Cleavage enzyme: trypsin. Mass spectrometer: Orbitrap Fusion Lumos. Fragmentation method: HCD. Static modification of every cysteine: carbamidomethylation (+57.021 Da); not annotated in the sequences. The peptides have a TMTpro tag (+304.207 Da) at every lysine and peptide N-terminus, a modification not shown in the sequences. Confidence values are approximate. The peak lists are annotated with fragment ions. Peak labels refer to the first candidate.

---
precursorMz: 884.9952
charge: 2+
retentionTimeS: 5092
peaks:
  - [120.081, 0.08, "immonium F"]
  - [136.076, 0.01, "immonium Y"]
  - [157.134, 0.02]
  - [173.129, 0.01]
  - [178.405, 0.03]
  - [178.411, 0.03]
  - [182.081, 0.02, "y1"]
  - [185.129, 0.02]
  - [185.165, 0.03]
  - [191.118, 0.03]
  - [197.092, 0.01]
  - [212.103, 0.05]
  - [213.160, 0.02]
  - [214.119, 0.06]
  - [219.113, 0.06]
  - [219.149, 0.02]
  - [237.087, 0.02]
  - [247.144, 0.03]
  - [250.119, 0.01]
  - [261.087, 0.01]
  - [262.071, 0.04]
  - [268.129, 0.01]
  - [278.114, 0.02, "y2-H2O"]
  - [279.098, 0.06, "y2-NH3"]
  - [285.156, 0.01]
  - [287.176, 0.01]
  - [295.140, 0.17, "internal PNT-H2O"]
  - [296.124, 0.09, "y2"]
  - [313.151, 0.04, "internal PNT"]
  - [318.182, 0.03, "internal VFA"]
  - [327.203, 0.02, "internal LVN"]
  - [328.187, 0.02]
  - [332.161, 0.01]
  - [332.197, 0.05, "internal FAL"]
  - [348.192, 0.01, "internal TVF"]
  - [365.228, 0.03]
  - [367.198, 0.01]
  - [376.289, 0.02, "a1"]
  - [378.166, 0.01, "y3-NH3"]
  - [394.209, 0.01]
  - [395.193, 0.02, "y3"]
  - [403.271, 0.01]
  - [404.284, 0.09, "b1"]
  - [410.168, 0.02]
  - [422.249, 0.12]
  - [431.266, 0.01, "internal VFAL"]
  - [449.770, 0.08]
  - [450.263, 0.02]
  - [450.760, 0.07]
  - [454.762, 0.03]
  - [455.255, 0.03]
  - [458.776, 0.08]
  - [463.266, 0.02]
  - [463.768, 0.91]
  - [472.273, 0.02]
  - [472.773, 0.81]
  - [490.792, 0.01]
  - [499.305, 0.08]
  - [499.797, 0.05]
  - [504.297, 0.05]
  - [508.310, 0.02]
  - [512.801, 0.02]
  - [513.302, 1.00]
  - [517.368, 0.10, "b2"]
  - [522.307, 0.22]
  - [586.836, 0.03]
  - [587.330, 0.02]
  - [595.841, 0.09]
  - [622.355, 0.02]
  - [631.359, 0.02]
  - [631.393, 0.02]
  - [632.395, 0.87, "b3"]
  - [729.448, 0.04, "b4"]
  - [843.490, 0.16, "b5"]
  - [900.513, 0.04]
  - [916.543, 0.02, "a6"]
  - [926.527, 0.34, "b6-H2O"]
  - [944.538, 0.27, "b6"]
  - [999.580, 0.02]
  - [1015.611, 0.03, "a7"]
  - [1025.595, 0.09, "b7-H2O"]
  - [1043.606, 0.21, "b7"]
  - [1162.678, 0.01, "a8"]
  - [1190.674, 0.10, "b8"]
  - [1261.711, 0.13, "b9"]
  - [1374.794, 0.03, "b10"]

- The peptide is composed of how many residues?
  Residue count: 13.

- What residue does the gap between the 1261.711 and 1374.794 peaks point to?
  The gap equals 113.083 and corresponds to leucine or isoleucine (L/I), which has a residue mass of 113.084.

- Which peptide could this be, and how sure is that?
  - VLDPNTVFALVNY (99%)

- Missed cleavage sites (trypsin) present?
  No missed sites.